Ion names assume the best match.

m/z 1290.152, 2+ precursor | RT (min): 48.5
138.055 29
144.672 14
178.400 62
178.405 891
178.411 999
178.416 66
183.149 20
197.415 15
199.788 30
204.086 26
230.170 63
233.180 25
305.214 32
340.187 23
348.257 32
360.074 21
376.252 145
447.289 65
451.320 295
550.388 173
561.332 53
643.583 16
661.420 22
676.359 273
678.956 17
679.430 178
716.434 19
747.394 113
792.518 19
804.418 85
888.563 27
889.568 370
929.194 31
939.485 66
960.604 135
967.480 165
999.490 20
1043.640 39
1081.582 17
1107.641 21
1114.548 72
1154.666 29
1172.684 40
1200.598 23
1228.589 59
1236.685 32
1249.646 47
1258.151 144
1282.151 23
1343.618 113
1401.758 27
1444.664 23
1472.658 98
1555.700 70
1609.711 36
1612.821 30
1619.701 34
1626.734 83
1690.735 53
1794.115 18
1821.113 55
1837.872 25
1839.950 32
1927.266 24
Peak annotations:
m/z 305.214: intact tag
m/z 340.187: int. PIE
m/z 348.257: a1
m/z 376.252: b1
m/z 447.289: b2
m/z 451.320: y1
m/z 550.388: y2
m/z 561.332: b3
m/z 661.420: y3-H2O
m/z 676.359: b4
m/z 679.430: y3
m/z 747.394: b5
m/z 792.518: y4
m/z 804.418: b6
m/z 889.568: y5
m/z 939.485: a7
m/z 960.604: y6
m/z 967.480: b7
m/z 1043.640: y7-CH4SO
m/z 1107.641: y7
m/z 1114.548: b8
m/z 1172.684: y8-CH4SO
m/z 1200.598: a9
m/z 1228.589: b9
m/z 1236.685: y8
m/z 1258.151: p-CH4SO 2+
m/z 1343.618: b10
m/z 1401.758: y10-CH4SO
m/z 1444.664: a11
m/z 1472.658: b11
m/z 1555.700: b12-CH4SO
m/z 1612.821: y11
m/z 1619.701: b12
m/z 1626.734: b13-CH4SO
m/z 1690.735: b13
m/z 1839.950: y14-CH4SO
Proposed sequence: [TMTpro]-AANDAGYFNDEM[Oxidation]APIEVK[TMTpro]
Match confidence: confident, 99%
Alternatives: none in contention
PTMs: a TMTpro tag on the N-terminus, oxidation on M12 and a TMTpro tag on K18
Formula: C101[13C]14H177N23[15N]4O37S
Bonds covered: 17 of 17
Source protein: 3-ketoacyl-CoA thiolase, mitochondrial (ACAA2, P42765)
Location: 192-209
Organism: Homo sapiens
Observed mass: 2578.289 Da

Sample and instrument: Sample source (organism): Homo sapiens. Sample details: strain: HCT116; material: cell lysate; extract: soluble fraction after 48-58 °C heat gradient; multiplexed treatments: water control, O-acetyl-ADP-ribose, ADP-ribose, nicotinamide, NAD, AMP (1 mM each). The digest was prepared with trypsin. Tandem mass spectra were obtained on Orbitrap Fusion Lumos by means of HCD fragmentation.